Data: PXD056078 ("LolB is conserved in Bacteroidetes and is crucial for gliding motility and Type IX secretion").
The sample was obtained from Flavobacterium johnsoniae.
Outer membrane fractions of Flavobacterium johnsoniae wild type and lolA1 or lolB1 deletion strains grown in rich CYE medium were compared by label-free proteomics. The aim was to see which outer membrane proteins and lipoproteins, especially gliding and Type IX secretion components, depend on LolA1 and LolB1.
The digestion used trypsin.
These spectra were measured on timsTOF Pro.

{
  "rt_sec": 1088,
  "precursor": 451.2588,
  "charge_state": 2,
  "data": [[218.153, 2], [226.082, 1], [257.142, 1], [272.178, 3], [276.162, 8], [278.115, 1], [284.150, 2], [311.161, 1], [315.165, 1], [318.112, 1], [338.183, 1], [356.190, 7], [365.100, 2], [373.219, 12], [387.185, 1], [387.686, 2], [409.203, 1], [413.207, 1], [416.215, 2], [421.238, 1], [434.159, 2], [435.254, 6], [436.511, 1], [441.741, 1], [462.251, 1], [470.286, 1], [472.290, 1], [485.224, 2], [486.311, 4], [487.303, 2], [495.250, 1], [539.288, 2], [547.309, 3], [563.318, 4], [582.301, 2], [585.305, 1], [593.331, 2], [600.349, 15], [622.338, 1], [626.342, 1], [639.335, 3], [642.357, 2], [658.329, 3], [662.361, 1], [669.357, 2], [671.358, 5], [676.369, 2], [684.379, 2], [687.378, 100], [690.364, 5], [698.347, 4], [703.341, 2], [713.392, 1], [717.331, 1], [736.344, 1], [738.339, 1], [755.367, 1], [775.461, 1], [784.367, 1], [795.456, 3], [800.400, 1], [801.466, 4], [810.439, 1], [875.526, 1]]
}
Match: TISNIPTR, 0.99
Modifications: none; Molecular formula: C38H68N12O13; Cleavages seen: 5 of 7; Observed mass: 900.503 Da; Order not fixed by the main ion series: T1-I2, T7-R8
Peak annotations: 276.162 -> y2 | 315.165 -> int(ISN) | 356.190 -> y3-NH3 | 373.219 -> y3 | 416.215 -> b4 | 486.311 -> y4 | 600.349 -> y5 | 626.342 -> b6 | 669.357 -> y6-H2O | 687.378 -> y6